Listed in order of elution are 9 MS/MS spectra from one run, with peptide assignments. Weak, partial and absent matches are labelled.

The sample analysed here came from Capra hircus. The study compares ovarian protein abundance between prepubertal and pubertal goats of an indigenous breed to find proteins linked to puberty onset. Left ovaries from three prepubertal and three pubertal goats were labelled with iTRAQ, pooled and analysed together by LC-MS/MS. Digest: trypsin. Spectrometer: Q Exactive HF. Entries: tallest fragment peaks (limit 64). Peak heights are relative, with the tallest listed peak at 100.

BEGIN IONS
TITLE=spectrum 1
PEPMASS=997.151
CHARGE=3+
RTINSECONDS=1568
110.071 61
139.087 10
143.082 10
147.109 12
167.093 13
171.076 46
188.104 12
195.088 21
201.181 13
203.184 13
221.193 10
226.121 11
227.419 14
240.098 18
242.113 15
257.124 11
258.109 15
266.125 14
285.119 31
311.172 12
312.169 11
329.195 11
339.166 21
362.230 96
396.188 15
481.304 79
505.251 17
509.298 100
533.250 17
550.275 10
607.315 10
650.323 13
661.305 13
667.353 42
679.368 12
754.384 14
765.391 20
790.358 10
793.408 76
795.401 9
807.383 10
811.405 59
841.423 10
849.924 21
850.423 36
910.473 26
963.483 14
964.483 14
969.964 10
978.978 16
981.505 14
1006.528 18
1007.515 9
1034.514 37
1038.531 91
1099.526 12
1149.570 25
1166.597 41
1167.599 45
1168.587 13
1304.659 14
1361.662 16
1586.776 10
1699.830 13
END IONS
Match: (itraq8)-GFP(ox)GNP(ox)GAP(ox)GSP(ox)GPAGHQGAVGSP(ox)GPAGPR (confidence 0.65)
Fragment ions:
  110.071 immonium H
  143.082 int(P(ox)G-CO)
  167.093 int(GH-CO)
  171.076 int(P(ox)G)
  195.088 int(GH)
  226.121 int(GPA)
  240.098 int(P(ox)GS-H2O)
  242.113 int(P(ox)GA)
  257.124 int(QGA)
  258.109 int(P(ox)GS)
  266.125 int(HQ)
  285.119 int(P(ox)GN)
  312.169 y3-NH3+
  329.195 y3+
  339.166 int(P(ox)GPA)
  362.230 b1+
  396.188 int(P(ox)GPAG)
  481.304 a2+
  509.298 b2+
  533.250 int(P(ox)GPAGH)
  650.323 y7-NH3+
  667.353 y7+
  679.368 b4+
  754.384 y8+
  793.408 b5+
  811.405 y9+
  849.924 y19++
  850.423 y19++ iso1
  910.473 y10+
  963.483 b7+
  964.483 y11-NH3+
  969.964 y22-NH3++
  981.505 y11+
  1006.528 a8+
  1034.514 b8+
  1038.531 y12+
  1149.570 y13-NH3+
  1166.597 y13+
  1167.599 y13+ iso1

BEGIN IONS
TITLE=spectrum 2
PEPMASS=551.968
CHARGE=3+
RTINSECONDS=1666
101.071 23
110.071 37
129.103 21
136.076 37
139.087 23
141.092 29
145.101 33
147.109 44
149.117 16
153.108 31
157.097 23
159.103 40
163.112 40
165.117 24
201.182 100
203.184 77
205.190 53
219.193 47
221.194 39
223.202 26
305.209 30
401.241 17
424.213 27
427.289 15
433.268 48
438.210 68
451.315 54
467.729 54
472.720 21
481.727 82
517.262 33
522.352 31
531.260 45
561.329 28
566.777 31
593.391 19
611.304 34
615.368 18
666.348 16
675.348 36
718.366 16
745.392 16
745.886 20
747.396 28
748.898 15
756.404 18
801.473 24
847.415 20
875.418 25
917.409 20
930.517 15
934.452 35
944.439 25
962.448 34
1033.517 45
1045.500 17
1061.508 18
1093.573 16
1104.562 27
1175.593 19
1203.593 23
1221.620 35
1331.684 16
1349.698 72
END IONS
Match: (itraq8)-QQYESVAAK(itraq8) plus a sodium ion in place of a proton (+21.982 Da), site not determined (confidence 0.90)
Fragment ions:
  101.071 immonium Q
  136.076 immonium Y
  305.209 whole tag
  433.268 b1+
  451.315 y1+
  522.352 y2+
  561.329 b2+
  593.391 y3+
  847.415 a4+
  875.418 b4+
  930.517 y6+
  934.452 a5+
  944.439 b5-H2O+
  962.448 b5+
  1033.517 a6+
  1061.508 b6+
  1093.573 y7+
  1175.593 a8+
  1203.593 b8+
  1221.620 y8+

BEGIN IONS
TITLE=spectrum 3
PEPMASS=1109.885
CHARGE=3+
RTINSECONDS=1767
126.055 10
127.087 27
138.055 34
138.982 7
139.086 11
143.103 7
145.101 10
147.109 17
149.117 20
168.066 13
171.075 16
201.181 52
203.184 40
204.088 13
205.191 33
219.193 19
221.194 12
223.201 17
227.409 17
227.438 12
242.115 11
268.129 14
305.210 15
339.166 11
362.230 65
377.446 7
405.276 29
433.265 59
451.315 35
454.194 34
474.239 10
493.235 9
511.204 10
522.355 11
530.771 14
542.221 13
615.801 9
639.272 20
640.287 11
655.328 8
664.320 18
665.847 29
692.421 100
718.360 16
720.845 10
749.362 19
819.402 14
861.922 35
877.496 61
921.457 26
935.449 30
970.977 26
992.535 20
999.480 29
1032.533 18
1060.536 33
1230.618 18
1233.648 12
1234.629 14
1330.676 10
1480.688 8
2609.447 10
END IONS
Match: (itraq8)-GAP(ox)GDRGEP(ox)GPP(ox)GPAGFAGPP(ox)GADGQP(ox)GAK(itraq8) (confidence 0.70)
Fragment ions:
  171.075 int(P(ox)G)
  268.129 int(P(ox)GP)
  305.210 whole tag
  339.166 int(P(ox)GPA)
  362.230 b1+
  405.276 a2+
  433.265 b2+
  451.315 y1+
  454.194 int(PP(ox)GAD)
  493.235 int(PP(ox)GPAG)
  522.355 y2+
  530.771 b8++
  542.221 int(P(ox)GADGQ)
  615.801 b10++
  655.328 b11-H2O++
  664.320 b11++
  665.847 y11++
  692.421 y4+
  718.360 b5+
  720.845 b12++
  749.362 b13++
  861.922 b16++
  877.496 y6+
  935.449 b17++
  970.977 b18++
  992.535 y7+
  999.480 b19++
  1032.533 a8+
  1060.536 b8+
  1230.618 b10+
  1233.648 y10+
  1330.676 y11+
  1480.688 b13-NH3+

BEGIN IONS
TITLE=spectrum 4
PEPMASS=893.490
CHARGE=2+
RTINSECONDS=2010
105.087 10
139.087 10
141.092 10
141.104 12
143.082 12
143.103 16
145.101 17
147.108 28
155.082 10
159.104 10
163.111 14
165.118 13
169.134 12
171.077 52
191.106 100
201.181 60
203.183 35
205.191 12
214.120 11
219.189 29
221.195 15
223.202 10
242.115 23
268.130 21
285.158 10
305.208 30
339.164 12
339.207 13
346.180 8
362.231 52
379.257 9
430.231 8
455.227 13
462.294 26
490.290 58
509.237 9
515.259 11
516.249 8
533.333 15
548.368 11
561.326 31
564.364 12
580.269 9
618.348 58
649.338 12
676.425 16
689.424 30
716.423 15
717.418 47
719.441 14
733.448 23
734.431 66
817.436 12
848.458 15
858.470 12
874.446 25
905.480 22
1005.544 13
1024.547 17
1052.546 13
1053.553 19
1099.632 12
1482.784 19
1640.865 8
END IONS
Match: (itraq8)-GQAGVMGFP(ox)GP(ox)K(itraq8) (confidence 0.75)
Fragment ions:
  305.208 whole tag
  362.231 b1+
  462.294 a2+
  490.290 b2+
  533.333 a3+
  561.326 b3+
  564.364 y2+
  618.348 b4+
  689.424 a5+
  716.423 y4-H2O+
  717.418 b5+
  734.431 y4+
  848.458 b6+
  905.480 b7+
  1024.547 a8+
  1052.546 b8+

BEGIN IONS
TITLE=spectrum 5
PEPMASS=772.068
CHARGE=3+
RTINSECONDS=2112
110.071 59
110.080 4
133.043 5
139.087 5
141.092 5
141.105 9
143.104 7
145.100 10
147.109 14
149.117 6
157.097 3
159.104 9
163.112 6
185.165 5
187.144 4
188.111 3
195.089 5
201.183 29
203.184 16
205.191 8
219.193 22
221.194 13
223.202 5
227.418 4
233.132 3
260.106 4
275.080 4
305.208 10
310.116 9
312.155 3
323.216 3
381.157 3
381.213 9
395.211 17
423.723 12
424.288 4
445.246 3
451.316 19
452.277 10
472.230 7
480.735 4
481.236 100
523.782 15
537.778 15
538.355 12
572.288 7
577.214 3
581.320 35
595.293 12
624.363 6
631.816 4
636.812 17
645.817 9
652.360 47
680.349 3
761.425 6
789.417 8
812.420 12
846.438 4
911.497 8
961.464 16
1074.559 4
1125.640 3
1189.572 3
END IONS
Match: (itraq8)-FEAHGDIN(deam)TIVC(cam)NSK(itraq8) (confidence 0.90)
Calculated mass: 2313.1885 Da
Fragment ions:
  110.071 immonium H
  133.043 immonium C(cam)
  195.089 int(HG)
  260.106 int(VC(cam))
  275.080 int(C(cam)N)
  310.116 int(HGD)
  395.211 b4++
  423.723 b5++
  424.288 a1+
  451.316 y1+
  452.277 b1+
  472.230 b6-H2O++
  481.236 b6++
  537.778 b7++
  538.355 y2+
  581.320 b2+
  595.293 b8++
  624.363 a3+
  636.812 b9-H2O++
  645.817 b9++
  652.360 b3+
  761.425 a4+
  789.417 b4+
  812.420 y4+
  846.438 b5+
  911.497 y5+
  961.464 b6+
  1074.559 b7+
  1125.640 y7+
  1189.572 b8+

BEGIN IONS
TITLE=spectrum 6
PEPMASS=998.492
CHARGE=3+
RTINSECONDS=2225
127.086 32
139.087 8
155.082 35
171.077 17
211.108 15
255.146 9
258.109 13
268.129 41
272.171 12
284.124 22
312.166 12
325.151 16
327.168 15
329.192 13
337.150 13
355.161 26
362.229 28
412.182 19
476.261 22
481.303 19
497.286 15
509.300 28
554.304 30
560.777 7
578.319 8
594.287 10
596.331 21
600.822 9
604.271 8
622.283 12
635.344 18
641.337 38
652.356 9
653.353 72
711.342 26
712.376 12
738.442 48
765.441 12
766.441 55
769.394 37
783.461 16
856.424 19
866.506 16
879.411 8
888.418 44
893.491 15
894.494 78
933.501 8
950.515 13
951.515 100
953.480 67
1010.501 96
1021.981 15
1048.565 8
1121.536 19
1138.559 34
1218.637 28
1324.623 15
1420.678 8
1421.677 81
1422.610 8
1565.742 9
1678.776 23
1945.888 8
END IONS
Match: (itraq8)-GFSGLQGPP(ox)GPP(ox)GSPGEQGPSGASGPAGPR (confidence 0.70)
Fragment ions:
  127.086 int(GP-CO)
  155.082 int(GP)
  171.077 int(P(ox)G)
  211.108 int(PP(ox))
  255.146 y2-NH3+
  258.109 int(EQ)
  268.129 int(GPP(ox))
  272.171 y2+
  284.124 int(PGE)
  312.166 y3-NH3+
  325.151 int(GPP(ox)G)
  329.192 y3+
  355.161 int(PP(ox)GS)
  362.229 b1+
  412.182 int(PGEQ)
  481.303 a2+
  497.286 y5+
  509.300 b2+
  554.304 y6+
  560.777 y13-H2O++
  578.319 b3-H2O+
  596.331 b3+
  635.344 b4-H2O+
  641.337 y7+
  653.353 b4+
  711.342 y16++
  712.376 y8+
  738.442 a5+
  766.441 b5+
  769.394 y9+
  856.424 y10+
  866.506 a6+
  879.411 y20-H2O++
  888.418 y20++
  894.494 b6+
  933.501 b7-H2O+
  951.515 b7+
  953.480 y11+
  1010.501 y12+
  1021.981 y23++
  1048.565 b8+
  1121.536 y13-NH3+
  1138.559 y13+
  1218.637 b10+
  1324.623 y15+
  1421.677 y16+
  1565.742 y18+
  1678.776 y19+
  1945.888 y22+

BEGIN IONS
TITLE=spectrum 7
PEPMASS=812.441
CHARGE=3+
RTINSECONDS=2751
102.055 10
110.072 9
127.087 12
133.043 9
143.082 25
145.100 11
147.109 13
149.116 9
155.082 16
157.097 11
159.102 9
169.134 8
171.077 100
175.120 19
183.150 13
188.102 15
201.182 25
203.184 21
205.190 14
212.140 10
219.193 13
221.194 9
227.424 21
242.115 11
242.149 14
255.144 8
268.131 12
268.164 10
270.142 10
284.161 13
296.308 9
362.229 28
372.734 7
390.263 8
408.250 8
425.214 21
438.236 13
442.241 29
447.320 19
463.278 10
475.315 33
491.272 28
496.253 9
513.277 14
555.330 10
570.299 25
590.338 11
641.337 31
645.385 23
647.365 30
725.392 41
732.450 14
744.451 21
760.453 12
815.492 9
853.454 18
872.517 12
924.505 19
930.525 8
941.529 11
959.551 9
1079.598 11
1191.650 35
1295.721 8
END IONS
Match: (itraq8)-GLP(ox)GVAGSVGEP(ox)GPLGIAGPP(ox)GAR (confidence 0.65)
Fragment ions:
  102.055 immonium E
  175.120 y1+
  242.115 int(P(ox)GA)
  242.149 int(GIA)
  268.131 int(P(ox)GP)
  268.164 int(GPL)
  270.142 int(P(ox)GV)
  284.161 int(LP(ox)G)
  362.229 b1+
  438.236 int(P(ox)GPLG)
  447.320 a2+
  475.315 b2+
  496.253 y5-NH3+
  513.277 y5+
  570.299 y6+
  641.337 y7+
  645.385 b4+
  744.451 b5+
  815.492 b6+
  872.517 b7+
  941.529 b8-H2O+
  959.551 b8+
  1191.650 y13+

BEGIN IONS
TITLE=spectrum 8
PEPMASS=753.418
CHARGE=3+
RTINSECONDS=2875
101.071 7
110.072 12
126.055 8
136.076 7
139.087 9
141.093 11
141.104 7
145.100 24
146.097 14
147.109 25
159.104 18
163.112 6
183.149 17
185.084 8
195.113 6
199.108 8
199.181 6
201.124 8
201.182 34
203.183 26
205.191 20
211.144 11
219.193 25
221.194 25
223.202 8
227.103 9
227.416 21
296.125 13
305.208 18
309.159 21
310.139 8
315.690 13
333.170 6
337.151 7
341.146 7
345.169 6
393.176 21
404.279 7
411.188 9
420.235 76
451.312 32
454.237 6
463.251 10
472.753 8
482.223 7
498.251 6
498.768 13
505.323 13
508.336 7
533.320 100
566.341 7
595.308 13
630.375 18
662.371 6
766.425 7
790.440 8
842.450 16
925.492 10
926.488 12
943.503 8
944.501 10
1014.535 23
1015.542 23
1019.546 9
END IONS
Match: (itraq8)-DLPPDTALLDLQN(-nh3)NK(itraq8) (confidence 0.30) or (itraq8)-DLPPDTALLDLQNN(-nh3)K(itraq8) (confidence 0.30) or (itraq8)-DLPPDTALLDLQ(-nh3)NNK(itraq8) (confidence 0.10)
The peaks do not settle the modification site.
Fragment ions, assuming the first:
  101.071 immonium Q
  305.208 whole tag
  310.139 int(PPD)
  420.235 b1+
  451.312 y1+
  482.223 int(PPDTA)
  498.251 int(PDTAL)
  505.323 a2+
  533.320 b2+
  595.308 int(PPDTAL)
  630.375 b3+
  662.371 y3+
  766.425 y11++
  790.440 y4+
  842.450 b5+
  925.492 b6-H2O+
  943.503 b6+
  1014.535 b7+
  1015.542 b7+ iso1

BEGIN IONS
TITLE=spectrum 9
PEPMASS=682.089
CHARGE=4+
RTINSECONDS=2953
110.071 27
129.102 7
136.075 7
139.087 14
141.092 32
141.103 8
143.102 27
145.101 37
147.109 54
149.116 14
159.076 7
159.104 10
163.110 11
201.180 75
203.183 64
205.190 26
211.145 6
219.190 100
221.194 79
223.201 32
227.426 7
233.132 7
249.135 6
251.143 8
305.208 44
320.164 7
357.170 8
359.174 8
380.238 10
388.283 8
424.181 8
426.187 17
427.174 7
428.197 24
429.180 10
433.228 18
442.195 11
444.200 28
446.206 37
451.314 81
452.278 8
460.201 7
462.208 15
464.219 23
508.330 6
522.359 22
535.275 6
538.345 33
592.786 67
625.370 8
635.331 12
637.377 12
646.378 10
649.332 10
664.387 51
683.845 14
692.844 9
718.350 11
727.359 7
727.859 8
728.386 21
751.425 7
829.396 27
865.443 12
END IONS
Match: (itraq8)-FFEHFGDLSSADAVM(ox)NN(deam)AK(itraq8) (confidence 0.85) or (itraq8)-FFEHFGDLSSADAVM(ox)N(deam)NAK(itraq8) (confidence 0.10)
The peaks do not settle the modification site.
Calculated mass: 2724.3315 Da
Fragment ions, assuming the first:
  110.071 immonium H
  433.228 b4++
  451.314 y1+
  452.278 b1+
  522.359 y2+
  535.275 b6++
  592.786 b7++
  637.377 y3+
  649.332 b8++
  683.845 b9-H2O++
  692.844 b9++
  727.359 b10-H2O++
  727.859 b10-H2O++ iso1
  728.386 b3+
  751.425 y4+
  829.396 b12++
  865.443 b4+